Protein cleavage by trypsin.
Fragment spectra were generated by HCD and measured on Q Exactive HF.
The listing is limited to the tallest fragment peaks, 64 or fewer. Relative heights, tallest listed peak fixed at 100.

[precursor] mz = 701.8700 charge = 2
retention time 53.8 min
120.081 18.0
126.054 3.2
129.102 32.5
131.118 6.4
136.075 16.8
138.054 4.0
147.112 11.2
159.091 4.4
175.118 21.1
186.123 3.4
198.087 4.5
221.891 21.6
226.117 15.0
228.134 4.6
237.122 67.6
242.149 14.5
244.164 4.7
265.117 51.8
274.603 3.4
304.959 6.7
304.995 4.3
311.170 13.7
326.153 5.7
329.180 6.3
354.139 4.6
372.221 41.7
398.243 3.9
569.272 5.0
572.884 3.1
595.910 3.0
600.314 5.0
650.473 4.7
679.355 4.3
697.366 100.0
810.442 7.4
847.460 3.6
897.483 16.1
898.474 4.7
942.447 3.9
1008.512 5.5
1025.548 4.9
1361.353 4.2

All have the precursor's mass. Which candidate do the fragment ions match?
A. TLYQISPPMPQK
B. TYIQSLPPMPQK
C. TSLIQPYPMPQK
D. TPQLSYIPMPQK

B fits best. Match counts for b and y ions: 6 for A, 8 for B, 3 for C and 3 for D.

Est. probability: 0.99
Ion assignments:
- y(1) +K, 147.11
- y(3) +PQ, 372.22
- y(5) +PM, 600.31
- y(6) +P, 697.37
- y(7) +L, 810.44
- y(8) +S, 897.48
- y(9) +Q, 1025.55
- b(2) +TY, 265.12
- y(1)-H2O, 129.10
- y(9)-NH3, 1008.51
- a(2), 237.12
- int. PQ, 226.12
- int. IQ, 242.15
- int. IQS-H2O, 311.17
- int. PPM, 326.15
- int. IQS, 329.18
- imm Y, 136.08